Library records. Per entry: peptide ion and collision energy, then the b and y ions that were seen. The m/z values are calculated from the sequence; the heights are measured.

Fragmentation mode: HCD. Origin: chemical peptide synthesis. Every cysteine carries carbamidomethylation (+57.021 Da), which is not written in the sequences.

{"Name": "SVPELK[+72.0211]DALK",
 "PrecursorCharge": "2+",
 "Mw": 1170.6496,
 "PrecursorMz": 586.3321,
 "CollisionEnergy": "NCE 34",
 "data": {"147.113": [19, "y1"], "187.108": [10, "b2"], "260.197": [6, "y2"], "331.234": [11, "y3"], "380.234": [1, "y6 2+"], "446.261": [10, "y4"], "493.282": [100, "y8 2+"], "646.377": [15, "y5"], "759.461": [44, "y6"], "888.504": [45, "y7"], "985.556": [46, "y8"]}}

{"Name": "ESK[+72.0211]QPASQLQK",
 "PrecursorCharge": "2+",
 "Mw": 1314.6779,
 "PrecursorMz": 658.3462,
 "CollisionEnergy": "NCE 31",
 "data": {"147.113": [32, "y1"], "217.082": [3, "b2"], "275.171": [13, "y2"], "357.177": [4, "b6 2+"], "388.255": [9, "y3"], "417.198": [35, "b3"], "516.314": [7, "y4"], "545.257": [7, "b4"], "550.309": [2, "y9 2+"], "603.346": [15, "y5"], "674.383": [6, "y6"], "771.436": [100, "y7"], "899.495": [5, "y8"], "1041.521": [1, "b9"]}}

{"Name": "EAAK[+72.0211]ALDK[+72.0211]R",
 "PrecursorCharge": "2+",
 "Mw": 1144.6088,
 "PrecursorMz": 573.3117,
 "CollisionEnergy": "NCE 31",
 "data": {"175.119": [12, "y1"], "201.087": [19, "b2"], "302.177": [1, "y4 2+"], "328.684": [1, "b6 2+"], "337.695": [1, "y5 2+"], "375.235": [48, "y2"], "437.753": [14, "y6 2+"], "472.240": [7, "b4"], "473.272": [11, "y7 2+"], "490.262": [25, "y3"], "508.790": [1, "y8 2+"], "543.277": [3, "b5"], "603.346": [41, "y4"], "656.361": [1, "b6"], "674.383": [100, "y5"], "771.388": [1, "b7"], "874.499": [19, "y6"], "945.536": [16, "y7"], "971.504": [1, "b8"], "1016.573": [1, "y8"]}}

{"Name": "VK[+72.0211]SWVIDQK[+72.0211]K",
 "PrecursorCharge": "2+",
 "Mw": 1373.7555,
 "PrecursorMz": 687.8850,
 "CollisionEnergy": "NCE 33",
 "data": {"147.113": [10, "y1"], "300.192": [52, "b2"], "347.229": [23, "y2"], "387.224": [24, "b3"], "475.287": [16, "y3"], "573.303": [9, "b4"], "590.314": [37, "y4"], "638.351": [2, "y9 2+"], "672.372": [2, "b5"], "703.398": [42, "y5"], "785.456": [1, "b6"], "802.467": [34, "y6"], "988.546": [27, "y7"], "1075.578": [100, "y8"], "1275.694": [5, "y9"]}}

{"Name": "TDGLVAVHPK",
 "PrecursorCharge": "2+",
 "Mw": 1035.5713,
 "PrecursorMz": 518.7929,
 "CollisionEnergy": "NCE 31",
 "data": {"147.113": [100, "y1"], "217.082": [30, "b2"], "244.166": [44, "y2"], "274.103": [51, "b3"], "325.703": [1, "y6 2+"], "381.224": [15, "y3"], "387.187": [16, "b4"], "480.293": [13, "y4"], "486.256": [3, "b5"], "551.330": [36, "y5"], "557.293": [2, "b6"], "650.398": [40, "y6"], "656.361": [1, "b7"], "763.482": [4, "y7"], "793.420": [5, "b8"], "820.504": [20, "y8"], "935.531": [1, "y9"]}}

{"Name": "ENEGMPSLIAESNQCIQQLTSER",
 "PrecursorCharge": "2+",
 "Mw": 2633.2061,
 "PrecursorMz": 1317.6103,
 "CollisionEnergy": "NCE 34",
 "data": {"175.119": [93, "y1"], "244.093": [48, "b2"], "304.162": [16, "y2"], "391.194": [44, "y3"], "492.241": [60, "y4"], "561.197": [20, "b5"], "605.325": [36, "y5"], "861.442": [52, "y7"], "1134.557": [44, "y9"], "1376.659": [26, "y11"], "1463.691": [100, "y12"], "1592.733": [47, "y13"], "1663.770": [88, "y14"], "1776.854": [44, "y15"]}}

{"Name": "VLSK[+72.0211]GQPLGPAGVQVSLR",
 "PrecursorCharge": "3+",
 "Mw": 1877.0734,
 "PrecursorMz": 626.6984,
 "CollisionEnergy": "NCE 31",
 "data": {"175.119": [100, "y1"], "213.160": [20, "b2"], "279.168": [2, "b5 2+"], "288.203": [15, "y2"], "343.198": [21, "b6 2+"], "351.219": [4, "y6 2+"], "375.235": [14, "y3"], "415.248": [20, "y8 2+"], "463.775": [75, "y9 2+"], "474.303": [16, "y4"], "500.308": [6, "b4"], "557.329": [6, "b5"], "597.354": [47, "y12 2+"], "602.362": [42, "y5"], "638.867": [2, "b13 2+"], "685.388": [48, "b6"], "702.896": [3, "b14 2+"], "752.430": [4, "b15 2+"], "758.452": [45, "y7"], "782.441": [9, "b7"], "795.946": [5, "b16 2+"], "829.489": [36, "y8"], "926.542": [9, "y9"], "952.546": [12, "b9"], "983.563": [72, "y10"], "1193.700": [2, "y12"]}}

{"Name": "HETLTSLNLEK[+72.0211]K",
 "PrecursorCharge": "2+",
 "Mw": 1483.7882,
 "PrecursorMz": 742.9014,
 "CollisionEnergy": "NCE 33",
 "data": {"147.113": [24, "y1"], "267.109": [100, "b2"], "347.229": [64, "y2"], "368.156": [23, "b3"], "476.271": [19, "y3"], "481.241": [7, "b4"], "582.288": [7, "b5"], "589.356": [15, "y4"], "669.320": [7, "b6"], "703.398": [20, "y5"], "782.404": [10, "b7"], "816.483": [11, "y6"], "896.447": [21, "b8"], "903.515": [23, "y7"], "1004.562": [31, "y8"], "1009.531": [13, "b9"], "1117.646": [16, "y9"], "1138.574": [25, "b10"], "1218.694": [72, "y10"], "1338.690": [4, "b11"], "1347.737": [36, "y11"]}}

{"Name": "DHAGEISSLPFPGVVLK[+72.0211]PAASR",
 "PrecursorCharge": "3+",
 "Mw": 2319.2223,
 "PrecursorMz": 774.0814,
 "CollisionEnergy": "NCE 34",
 "data": {"175.119": [20, "y1"], "191.079": [1, "b4 2+"], "251.143": [2, "y5 2+"], "253.093": [13, "b2"], "262.151": [3, "y2"], "324.130": [9, "b3"], "333.188": [3, "y3"], "351.201": [4, "y6 2+"], "381.152": [3, "b4"], "404.225": [4, "y4"], "407.743": [2, "y7 2+"], "455.717": [1, "b9 2+"], "501.278": [100, "y5"], "504.243": [2, "b10 2+"], "510.194": [22, "b5"], "583.848": [15, "y11 2+"], "623.278": [21, "b6"], "626.304": [2, "b12 2+"], "654.815": [2, "b13 2+"], "701.394": [49, "y6"], "710.310": [10, "b7"], "797.342": [18, "b8"], "814.478": [69, "y7"], "910.427": [40, "b9"], "913.547": [52, "y8"], "1007.479": [5, "b10"], "1012.615": [9, "y9"], "1069.636": [24, "y10"], "1154.548": [27, "b11"], "1166.689": [66, "y11"], "1308.622": [7, "b13"], "1313.758": [6, "y12"], "1407.690": [4, "b14"], "1410.810": [8, "y13"], "1506.759": [1, "b15"], "1619.843": [1, "b16"]}}

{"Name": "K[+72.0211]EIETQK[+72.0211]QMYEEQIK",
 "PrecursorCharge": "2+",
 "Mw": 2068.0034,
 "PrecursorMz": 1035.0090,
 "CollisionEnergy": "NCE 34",
 "data": {"147.113": [13, "y1"], "260.197": [14, "y2"], "330.166": [100, "b2"], "388.255": [10, "y3"], "443.250": [60, "b3"], "517.298": [25, "y4"], "572.293": [10, "b4"], "646.341": [29, "y5"], "673.340": [4, "b5"], "801.399": [5, "b6"], "809.404": [31, "y6"], "940.444": [39, "y7"], "1001.515": [5, "b7"], "1068.503": [20, "y8"], "1268.619": [32, "y9"], "1396.678": [12, "y10"], "1497.725": [21, "y11"], "1626.768": [19, "y12"], "1739.852": [7, "y13"]}}

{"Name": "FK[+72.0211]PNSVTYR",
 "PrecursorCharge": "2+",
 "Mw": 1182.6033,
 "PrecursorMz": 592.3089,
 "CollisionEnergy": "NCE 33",
 "data": {"175.119": [6, "y1"], "338.182": [1, "y2"], "348.192": [9, "b2"], "418.717": [7, "y7 2+"], "439.230": [2, "y3"], "518.775": [2, "y8 2+"], "538.298": [1, "y4"], "625.330": [5, "y5"], "739.373": [6, "y6"], "836.426": [100, "y7"]}}

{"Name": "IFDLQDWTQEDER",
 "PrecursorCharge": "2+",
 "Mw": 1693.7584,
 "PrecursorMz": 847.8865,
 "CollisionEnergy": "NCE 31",
 "data": {"175.119": [27, "y1"], "261.160": [37, "b2"], "304.162": [72, "y2"], "376.187": [100, "b3"], "419.188": [7, "y3"], "489.271": [7, "b4"], "548.231": [6, "y4"], "617.329": [20, "b5"], "676.290": [27, "y5"], "732.356": [1, "b6"], "777.337": [32, "y6"], "918.436": [6, "b7"], "963.417": [46, "y7"], "1019.483": [1, "b8"], "1078.444": [50, "y8"], "1206.502": [28, "y9"], "1276.584": [1, "b10"], "1319.586": [8, "y10"], "1434.613": [29, "y11"]}}